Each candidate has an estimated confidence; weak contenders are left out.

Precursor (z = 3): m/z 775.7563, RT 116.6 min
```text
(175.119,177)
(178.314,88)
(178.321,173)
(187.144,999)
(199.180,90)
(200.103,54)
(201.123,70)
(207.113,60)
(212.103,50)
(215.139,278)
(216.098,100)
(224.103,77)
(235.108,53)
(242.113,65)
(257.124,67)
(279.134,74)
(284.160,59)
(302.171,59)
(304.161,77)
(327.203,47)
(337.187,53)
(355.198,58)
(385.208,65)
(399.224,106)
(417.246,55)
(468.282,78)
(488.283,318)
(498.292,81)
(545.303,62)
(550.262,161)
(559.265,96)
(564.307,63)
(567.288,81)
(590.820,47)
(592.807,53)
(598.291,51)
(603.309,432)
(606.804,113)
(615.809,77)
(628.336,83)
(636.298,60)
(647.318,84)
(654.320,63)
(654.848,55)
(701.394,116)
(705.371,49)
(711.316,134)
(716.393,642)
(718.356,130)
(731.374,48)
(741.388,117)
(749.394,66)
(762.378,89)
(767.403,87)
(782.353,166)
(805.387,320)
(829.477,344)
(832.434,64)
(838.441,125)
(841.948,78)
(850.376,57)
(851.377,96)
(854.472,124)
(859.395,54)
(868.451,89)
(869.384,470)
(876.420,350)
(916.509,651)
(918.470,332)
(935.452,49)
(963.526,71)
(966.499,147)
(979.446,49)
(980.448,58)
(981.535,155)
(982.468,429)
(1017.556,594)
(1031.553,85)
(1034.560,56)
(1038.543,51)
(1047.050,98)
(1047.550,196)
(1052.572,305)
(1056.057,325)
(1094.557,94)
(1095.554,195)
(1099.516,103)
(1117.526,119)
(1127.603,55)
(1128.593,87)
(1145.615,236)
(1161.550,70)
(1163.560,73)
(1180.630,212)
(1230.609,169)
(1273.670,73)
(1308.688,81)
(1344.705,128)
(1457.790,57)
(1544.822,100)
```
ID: TISTLQHSLAQQTSLLDAIER
Reliability: 0.99
Not ruled out: nothing close
Molecular formula: C99H169N29O35
Precursor error: +5.8 ppm
Cleavages seen: 16 of 20
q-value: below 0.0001
Residues the ladder does not order: T1-I2, T4-H7
Fragment assignments: a2 at 187.144, y8 at 916.509, y6 at 716.393, y9 at 1017.556, y5 at 603.309, y7 at 829.477, y19^2 at 1056.057, y4 at 488.283, b10 at 1052.572, b2 at 215.139, y10 at 1145.615, b11 at 1180.630, y19-17^2 at 1047.550, y1 at 175.119, b9 at 981.535, y12 at 1344.705, y14 at 1544.822, y19-18^2 at 1047.050, b8 at 868.451, y10-17 at 1128.593, y11-18^2 at 628.336, b12 at 1308.688, b5-18 at 498.292, y2 at 304.161, y11 at 1273.670, b9-18 at 963.526, int(IS) at 201.123, int(QQ) at 257.124, b4-18 at 385.208, y15-18^2 at 832.434, y10-18^2 at 564.307, b3 at 302.171, b3-18 at 284.160, y13 at 1457.790, b10-18 at 1034.560, b12^2 at 654.848, y3 at 417.246, y10-18 at 1127.603, int(AQ) at 200.103, b13^2 at 705.371, b11^2 at 590.820
Probably co-isolated: M(+15.99)PSAVGYQPTLAEEMGVLQER/3 at m/z 774.71, with y4 at 545.303, y6 at 701.394, b8 at 850.376, y10 at 1161.550

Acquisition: The sample: organism: Homo sapiens; method: Orbitrap Fusion Lumos, trypsin digest, EThcD. The digesting enzyme was trypsin. Fragmentation was carried out by HCD.